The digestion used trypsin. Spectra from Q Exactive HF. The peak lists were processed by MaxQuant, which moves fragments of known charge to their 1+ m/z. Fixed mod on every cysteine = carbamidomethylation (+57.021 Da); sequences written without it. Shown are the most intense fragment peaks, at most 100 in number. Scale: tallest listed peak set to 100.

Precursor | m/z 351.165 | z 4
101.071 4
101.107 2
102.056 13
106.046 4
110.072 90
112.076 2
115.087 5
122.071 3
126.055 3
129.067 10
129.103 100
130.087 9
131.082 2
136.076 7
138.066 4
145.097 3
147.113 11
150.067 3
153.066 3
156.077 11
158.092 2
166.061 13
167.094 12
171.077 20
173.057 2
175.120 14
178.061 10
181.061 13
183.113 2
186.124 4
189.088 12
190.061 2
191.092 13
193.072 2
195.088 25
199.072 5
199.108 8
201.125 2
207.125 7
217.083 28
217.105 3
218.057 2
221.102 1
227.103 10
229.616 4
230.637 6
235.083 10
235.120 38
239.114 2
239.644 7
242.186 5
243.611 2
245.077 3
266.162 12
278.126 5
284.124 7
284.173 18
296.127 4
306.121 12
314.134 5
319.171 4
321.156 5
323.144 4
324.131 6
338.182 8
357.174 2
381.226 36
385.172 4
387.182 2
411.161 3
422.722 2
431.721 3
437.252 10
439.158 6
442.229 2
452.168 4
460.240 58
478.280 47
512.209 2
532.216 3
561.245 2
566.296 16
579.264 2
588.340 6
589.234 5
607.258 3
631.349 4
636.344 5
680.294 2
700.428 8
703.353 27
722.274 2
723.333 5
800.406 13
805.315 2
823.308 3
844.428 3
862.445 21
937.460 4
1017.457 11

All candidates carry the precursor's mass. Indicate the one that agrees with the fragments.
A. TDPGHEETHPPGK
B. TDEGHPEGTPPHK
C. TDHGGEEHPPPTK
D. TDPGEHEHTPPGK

Option B: TDEGHPEGTPPHK.

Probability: 0.99
Marked peaks:
  147.113 y(1)
  284.173 y(2)
  381.226 y(3)
  478.280 y(4)
  239.644 y(4)^2
  636.344 y(6)
  862.445 y(8)
  431.721 y(8)^2
  217.083 b(2)
  129.103 y(1)-18
  130.087 y(1)-17
  266.162 y(2)-18
  844.428 y(8)-18
  422.722 y(8)-18^2
  199.072 b(2)-18
  805.315 b(8)-18
  189.088 a(2)
  284.124 internal PEG
  306.121 internal EGH-18
  324.131 internal EGH
  385.172 internal PEGT
  439.158 internal DEGH
  101.107 K immonium
  102.056 E immonium
  110.072 H immonium